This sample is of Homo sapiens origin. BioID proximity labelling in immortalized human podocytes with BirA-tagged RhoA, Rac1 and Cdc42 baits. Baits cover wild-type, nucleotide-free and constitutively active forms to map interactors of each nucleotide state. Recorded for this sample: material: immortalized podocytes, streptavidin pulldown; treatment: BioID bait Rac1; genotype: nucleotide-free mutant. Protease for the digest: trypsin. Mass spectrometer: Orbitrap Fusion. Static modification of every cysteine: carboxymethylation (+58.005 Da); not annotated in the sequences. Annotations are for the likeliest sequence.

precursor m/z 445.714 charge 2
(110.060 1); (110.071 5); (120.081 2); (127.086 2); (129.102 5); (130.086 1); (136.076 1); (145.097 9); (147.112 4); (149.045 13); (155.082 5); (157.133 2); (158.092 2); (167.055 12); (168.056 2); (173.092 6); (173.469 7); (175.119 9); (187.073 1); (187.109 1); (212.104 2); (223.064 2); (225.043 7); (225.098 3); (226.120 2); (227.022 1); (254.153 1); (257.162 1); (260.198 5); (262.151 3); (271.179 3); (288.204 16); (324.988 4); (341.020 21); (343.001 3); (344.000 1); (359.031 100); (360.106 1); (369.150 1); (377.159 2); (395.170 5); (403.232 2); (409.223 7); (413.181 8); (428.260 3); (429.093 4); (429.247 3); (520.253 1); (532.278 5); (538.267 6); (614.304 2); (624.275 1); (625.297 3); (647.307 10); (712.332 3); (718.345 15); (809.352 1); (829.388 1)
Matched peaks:
145.10: a2+
155.08: b2-H2O+
158.09: y1-NH3+
173.09: b2+
175.12: y1+
226.12: b3-H2O+
271.18: y2-NH3+
288.20: y2+
360.11: internal-DED
403.23: y3+
532.28: y4+
647.31: y5+
718.35: y6+
Peptide matches:
- ATADEDLR (prob. 0.99)
Formula: C35H59N11O16; Calculated mass: 889.4141 Da; Intensity explained: 24%; Observed mass: 889.413 Da; Residues the ladder does not order: A1-T2